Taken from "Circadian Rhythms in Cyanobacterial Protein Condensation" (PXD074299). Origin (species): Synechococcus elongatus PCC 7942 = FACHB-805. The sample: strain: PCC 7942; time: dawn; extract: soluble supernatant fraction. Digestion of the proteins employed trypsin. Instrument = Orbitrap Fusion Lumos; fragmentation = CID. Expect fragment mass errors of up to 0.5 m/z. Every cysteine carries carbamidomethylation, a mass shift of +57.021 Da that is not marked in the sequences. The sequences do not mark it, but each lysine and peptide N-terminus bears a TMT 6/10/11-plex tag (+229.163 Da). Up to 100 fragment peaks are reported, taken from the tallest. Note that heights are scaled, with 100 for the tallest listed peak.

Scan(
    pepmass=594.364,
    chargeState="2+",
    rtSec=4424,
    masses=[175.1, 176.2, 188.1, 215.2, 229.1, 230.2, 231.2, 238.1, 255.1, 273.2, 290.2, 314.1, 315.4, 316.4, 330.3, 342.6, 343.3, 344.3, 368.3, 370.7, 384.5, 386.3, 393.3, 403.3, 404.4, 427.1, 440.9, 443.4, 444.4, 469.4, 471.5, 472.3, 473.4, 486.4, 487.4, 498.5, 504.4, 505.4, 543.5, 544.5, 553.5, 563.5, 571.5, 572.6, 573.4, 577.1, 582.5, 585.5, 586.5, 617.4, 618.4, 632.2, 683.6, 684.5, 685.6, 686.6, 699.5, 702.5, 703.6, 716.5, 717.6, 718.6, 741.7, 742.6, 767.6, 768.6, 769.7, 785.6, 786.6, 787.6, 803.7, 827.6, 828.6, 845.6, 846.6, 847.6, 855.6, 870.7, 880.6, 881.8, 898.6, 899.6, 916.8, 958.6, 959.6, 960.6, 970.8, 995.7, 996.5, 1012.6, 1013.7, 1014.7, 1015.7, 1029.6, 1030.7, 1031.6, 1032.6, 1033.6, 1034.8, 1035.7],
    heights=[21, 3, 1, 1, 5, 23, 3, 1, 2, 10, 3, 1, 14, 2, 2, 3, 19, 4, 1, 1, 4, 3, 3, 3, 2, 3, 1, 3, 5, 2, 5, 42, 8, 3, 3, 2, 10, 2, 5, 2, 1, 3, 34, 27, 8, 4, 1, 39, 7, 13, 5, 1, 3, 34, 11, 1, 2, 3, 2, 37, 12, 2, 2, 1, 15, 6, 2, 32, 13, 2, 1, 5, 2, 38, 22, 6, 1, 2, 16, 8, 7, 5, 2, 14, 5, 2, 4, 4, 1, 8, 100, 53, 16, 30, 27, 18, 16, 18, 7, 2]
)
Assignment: IEVLTIDR 99%
Modifications: only the fixed ones
Elemental formula: C50[13C]4H95N12[15N]O16
Monoisotopic mass: 1186.7124 Da
Cleavages seen: 7 of 7
Source protein: Nitrogen regulatory protein P-II (Synpcc7942_1476, Q31N63)
Species: Synechococcus elongatus
Precursor neutral mass: 1186.713 Da
Order not shown by the fragments: none
Peak assignments: b7 1013.7; b7+i 1014.7; b2 472.3; prec-H2O(2+) 585.5; y7 845.6; y6 716.5; b3 571.5; b4 684.5; b5 785.6; y7+i 846.6; y1 175.1; b1 343.3; b6-H2O 880.6; a1 315.4; y5 617.4; b5+i 786.6; y6+i 717.6; b4+i 685.6; y2-NH3 273.2; y4 504.4; b2+i 473.4; b6-H2O+i 881.8; b6 898.6; a3 543.5; y5+i 618.4; b6+i 899.6; y7-H2O 827.6; a2 444.4; b7-H2O 995.7; y3 403.3; y3-NH3 386.3; y2 290.2; y4-H2O 486.4; y4+i 505.4; y7-H2O+i 828.6; b7-H2O+i 996.5